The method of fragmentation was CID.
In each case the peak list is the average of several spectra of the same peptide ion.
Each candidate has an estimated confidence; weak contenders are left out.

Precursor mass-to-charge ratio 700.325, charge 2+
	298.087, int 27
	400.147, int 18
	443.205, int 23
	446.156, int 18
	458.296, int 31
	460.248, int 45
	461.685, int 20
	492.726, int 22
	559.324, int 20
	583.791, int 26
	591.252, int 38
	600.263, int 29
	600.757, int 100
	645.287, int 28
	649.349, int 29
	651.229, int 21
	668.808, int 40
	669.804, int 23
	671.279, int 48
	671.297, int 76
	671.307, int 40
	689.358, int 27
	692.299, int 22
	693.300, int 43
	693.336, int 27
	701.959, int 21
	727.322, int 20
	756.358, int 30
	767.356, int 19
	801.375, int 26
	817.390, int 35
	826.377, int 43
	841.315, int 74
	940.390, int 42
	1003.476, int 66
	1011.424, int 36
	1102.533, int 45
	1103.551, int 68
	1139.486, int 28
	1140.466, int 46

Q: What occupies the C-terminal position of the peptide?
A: That is lysine (K).

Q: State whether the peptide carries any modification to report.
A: Yes, modified as follows: carbamidomethylation on C2.

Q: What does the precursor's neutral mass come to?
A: Multiplying (m/z − 1.00728) by 2 gives a neutral mass of 1398.635 Da.

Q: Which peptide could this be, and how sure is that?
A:
#1 HC[Carbamidomethyl]VWEEVAQNK: 0.99

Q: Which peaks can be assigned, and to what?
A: {"b6": 841.315, "y8": 1003.476, "y4": 460.248, "y9": 1102.533, "b7": 940.390, "y6-NH3": 671.307, "b8": 1011.424, "y7": 817.390, "b9": 1139.486, "b2": 298.087, "y4-NH3": 443.205, "y5": 559.324, "b7-H2O^2+": 461.685}

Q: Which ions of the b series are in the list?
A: b2, b6, b7, b8 and b9.